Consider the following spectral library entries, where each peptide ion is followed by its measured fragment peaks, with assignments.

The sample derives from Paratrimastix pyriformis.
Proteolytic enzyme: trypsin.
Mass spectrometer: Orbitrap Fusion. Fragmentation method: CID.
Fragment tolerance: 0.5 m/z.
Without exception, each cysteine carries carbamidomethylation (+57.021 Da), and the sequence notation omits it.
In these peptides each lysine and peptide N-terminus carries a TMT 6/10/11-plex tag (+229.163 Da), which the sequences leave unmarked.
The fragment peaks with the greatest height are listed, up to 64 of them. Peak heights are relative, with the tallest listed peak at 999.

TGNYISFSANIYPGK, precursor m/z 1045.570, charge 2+
- 376.09  125 = y1
- 376.72  53
- 433.27  64 = y2
- 502.24  82 = b3
- 529.53  75
- 530.31  999 = y3
- 531.32  58 = y3 iso1
- 637.22  171 = a4
- 665.20  259 = b4
- 693.41  632 = y4
- 694.60  47 = y4 iso1
- 750.45  46 = a5
- 778.36  391 = b5
- 779.45  49 = b5 iso1
- 806.36  93 = y5
- 865.33  207 = b6
- 905.01  41
- 920.46  108 = y6
- 931.38  39
- 932.02  40
- 991.43  69 = y7
- 994.34  44 = b7-H2O
- 995.29  89
- 1012.56  177 = b7
- 1013.28  49
- 1013.89  38
- 1014.73  86
- 1021.51  63
- 1022.56  38
- 1023.55  53
- 1027.86  135
- 1030.43  56
- 1036.51  97 = p-H2O 2+
- 1037.35  217
- 1078.62  201 = y8
- 1079.62  37 = y8 iso1
- 1095.50  37
- 1099.66  120 = b8
- 1100.45  36
- 1170.75  90 = b9
- 1175.59  53
- 1225.77  157 = y9
- 1284.71  327 = b10
- 1285.85  97 = b10 iso1
- 1312.82  365 = y10
- 1313.88  52 = y10 iso1
- 1353.74  38
- 1369.73  59 = a11
- 1380.88  42 = b11-NH3
- 1397.84  535 = b11
- 1398.84  91 = b11 iso1
- 1399.48  52
- 1400.83  36
- 1425.95  119 = y11
- 1532.94  96
- 1542.75  37 = b12-H2O
- 1543.81  88 = b12-NH3
- 1560.19  49
- 1560.85  967 = b12
- 1561.81  150 = b12 iso1
- 1715.02  51 = b14
- 1931.99  79
- 1933.21  81
- 1936.22  84
Confidence: confident

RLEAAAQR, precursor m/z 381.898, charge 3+
- 158.09  136 = y1-NH3
- 175.16  365 = y1
- 193.74  142 = b1 2+
- 206.76  62
- 227.15  54
- 230.38  52
- 236.21  47
- 259.12  58
- 269.24  46
- 285.14  87 = y2-H2O
- 300.89  263
- 303.27  145 = y2
- 306.26  41
- 314.81  527 = b3 2+
- 336.40  74
- 341.64  69
- 344.28  69
- 350.32  116 = b4 2+
- 355.52  41
- 356.53  190
- 357.92  61
- 360.90  92
- 362.07  72
- 363.93  53
- 366.94  141
- 367.98  111
- 369.31  89
- 370.55  65
- 371.83  127
- 372.79  337
- 374.22  353 = y3
- 375.18  58 = y3 iso1
- 376.05  373 = p-H2O 3+
- 385.83  96 = b5 2+
- 388.29  44
- 407.38  220
- 421.32  671 = b6 2+
- 425.32  47
- 428.79  62
- 429.87  241
- 445.25  402 = y4
- 446.31  105 = y4 iso1
- 471.36  383 = a2
- 476.32  75
- 477.25  40
- 482.37  181 = b2-NH3
- 485.46  999 = b7 2+
- 494.16  928
- 495.53  162
- 501.34  170
- 509.57  62
- 516.30  404 = y5
- 517.26  68 = y5 iso1
- 533.16  54
- 563.72  42
- 588.30  184
- 604.33  72
- 605.25  77
- 606.30  62
- 607.31  72
- 608.33  81
- 611.54  226
- 682.37  112
- 841.35  54
Confidence: confident

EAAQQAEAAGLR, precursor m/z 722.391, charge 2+
- 230.24  151
- 315.30  56
- 328.24  55 = y3-NH3
- 330.37  50
- 331.33  154 = a1
- 345.25  48 = y3
- 358.33  125
- 359.25  427 = b1
- 379.20  47
- 402.22  82 = a2
- 414.74  153
- 416.22  87 = y4
- 430.28  222 = b2
- 457.31  71
- 470.29  67 = y5-NH3
- 473.25  47 = a3
- 479.24  130
- 487.33  505 = y5
- 501.26  285 = b3
- 514.73  121
- 571.37  106
- 578.96  60
- 601.28  55 = a4
- 616.28  114 = y6
- 629.32  307 = b4
- 647.29  73
- 666.75  51
- 687.47  200 = y7
- 690.56  261
- 691.85  52
- 701.30  80
- 704.15  103
- 704.83  169
- 705.98  87
- 713.58  999 = p-H2O 2+
- 757.28  395 = b5
- 758.37  53 = b5 iso1
- 797.67  171
- 815.50  190 = y8
- 828.33  258 = b6
- 873.41  123
- 925.60  57 = y9-H2O
- 926.51  103 = y9-NH3
- 929.59  56 = a7
- 943.29  170 = y9
- 944.00  77
- 957.46  557 = b7
- 987.37  75
- 1014.63  454 = y10
- 1028.66  235 = b8
- 1068.66  61 = y11-NH3
- 1085.67  649 = y11
- 1086.63  122 = y11 iso1
- 1099.66  280 = b9
- 1132.59  57
- 1156.69  163 = b10
- 1214.67  211
- 1269.81  151 = b11
- 1271.81  86
- 1285.82  192
- 1286.81  271
- 1287.86  140
- 1288.80  524
- 1289.80  399
Confidence: confident